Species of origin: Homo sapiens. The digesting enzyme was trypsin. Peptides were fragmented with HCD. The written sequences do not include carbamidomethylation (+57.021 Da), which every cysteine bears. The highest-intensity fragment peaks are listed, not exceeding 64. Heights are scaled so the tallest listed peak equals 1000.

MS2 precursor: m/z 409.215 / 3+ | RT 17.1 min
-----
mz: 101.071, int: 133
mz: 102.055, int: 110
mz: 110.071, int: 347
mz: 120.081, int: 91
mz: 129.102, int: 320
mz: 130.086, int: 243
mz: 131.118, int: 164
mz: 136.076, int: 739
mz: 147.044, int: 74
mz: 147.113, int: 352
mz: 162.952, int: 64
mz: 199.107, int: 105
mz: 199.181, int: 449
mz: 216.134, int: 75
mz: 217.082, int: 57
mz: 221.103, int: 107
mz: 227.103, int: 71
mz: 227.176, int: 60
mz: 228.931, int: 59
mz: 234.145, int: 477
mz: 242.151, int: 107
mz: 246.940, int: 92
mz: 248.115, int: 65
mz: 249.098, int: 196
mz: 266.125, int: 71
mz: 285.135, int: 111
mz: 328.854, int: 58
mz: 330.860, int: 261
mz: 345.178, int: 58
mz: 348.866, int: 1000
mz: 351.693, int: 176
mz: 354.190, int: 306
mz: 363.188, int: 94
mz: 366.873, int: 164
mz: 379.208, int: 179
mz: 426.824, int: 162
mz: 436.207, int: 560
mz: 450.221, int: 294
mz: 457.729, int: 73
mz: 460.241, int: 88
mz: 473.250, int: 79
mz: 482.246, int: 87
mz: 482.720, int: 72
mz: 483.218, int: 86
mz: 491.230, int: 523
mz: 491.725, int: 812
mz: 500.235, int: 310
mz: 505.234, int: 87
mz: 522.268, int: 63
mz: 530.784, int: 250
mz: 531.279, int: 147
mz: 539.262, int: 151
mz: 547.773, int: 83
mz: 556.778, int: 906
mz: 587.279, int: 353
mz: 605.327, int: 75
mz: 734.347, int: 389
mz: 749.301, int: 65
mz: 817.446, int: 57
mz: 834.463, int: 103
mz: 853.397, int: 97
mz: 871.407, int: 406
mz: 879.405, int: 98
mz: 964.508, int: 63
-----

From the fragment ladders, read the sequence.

Precursor record: m/z 409.215 | charge 3+ | neutral mass 1224.623 Da.

y ladder, read from the C-terminal end, beginning with water plus a proton (19.018):
y1 147.113: +128.095 = K
y2 234.145: +87.032 = S
y3 363.188: +129.043 = E
y4 450.221: +87.033 = S
y5 587.279: +137.058 = H
y6 734.347: +147.068 = F
y7 871.407: +137.060 = H
Going from the last y ion to the whole peptide (MH+): 354.22 = an open gap

Result: {354.22}HFHSESK, incomplete where a mass is shown.

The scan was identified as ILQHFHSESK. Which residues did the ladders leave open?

The gap of 354.22 is ILQ, calculated 354.227.
Total: 1224.625 Da calculated, 1224.623 Da from the precursor.

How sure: 0.99
Annotation:
immonium Q 101.07
immonium E 102.06
immonium H 110.07
immonium F 120.08
y1-18 129.10
y1-17 130.09
y1 147.11
a2 199.18
y2-18 216.13
int SE 217.08
b2 227.18
y2 234.15
int LQ 242.15
int QH 266.13
y5-18^2 285.14
y3-18 345.18
y3 363.19
int LQH 379.21
y7^2 436.21
y4 450.22
y8-18^2 491.23
y8-17^2 491.73
y8^2 500.24
y9-18^2 547.77
y9^2 556.78
y5 587.28
y6 734.35
y7-18 853.40
y7 871.41